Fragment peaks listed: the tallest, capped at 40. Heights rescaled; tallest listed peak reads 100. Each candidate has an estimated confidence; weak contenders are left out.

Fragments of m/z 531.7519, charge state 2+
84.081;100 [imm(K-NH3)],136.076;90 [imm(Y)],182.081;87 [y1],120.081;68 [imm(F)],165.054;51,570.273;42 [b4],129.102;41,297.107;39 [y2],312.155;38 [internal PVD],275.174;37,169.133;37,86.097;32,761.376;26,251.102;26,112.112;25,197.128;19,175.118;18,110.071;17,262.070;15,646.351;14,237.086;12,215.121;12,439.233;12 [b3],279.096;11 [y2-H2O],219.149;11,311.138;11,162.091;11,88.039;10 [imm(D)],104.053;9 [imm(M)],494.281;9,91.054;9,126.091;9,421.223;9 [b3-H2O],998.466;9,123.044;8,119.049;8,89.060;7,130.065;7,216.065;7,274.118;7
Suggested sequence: KFYMPVDY (confidence 0.98)
PTMs: none
Formula: C52H71N9O13S
Theoretical neutral mass: 1061.4892 Da
Intensity explained: 51%
Cleavages seen: 4 of 7
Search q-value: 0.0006
Precursor neutral mass: 1061.489 Da
Residues whose order the peaks leave open: K1-Y3, P5-V6

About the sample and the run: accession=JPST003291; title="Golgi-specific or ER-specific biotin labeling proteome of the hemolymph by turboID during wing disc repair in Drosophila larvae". The sample was taken from Drosophila melanogaster. Recorded for this sample: material: larval hemolymph; genotype: fat body Mgat2-V5-TurboID (Golgi-targeted); treatment: wing disc ablation. Protein digestion was performed with trypsin. Acquisition details: instrument Q Exactive, fragmentation HCD.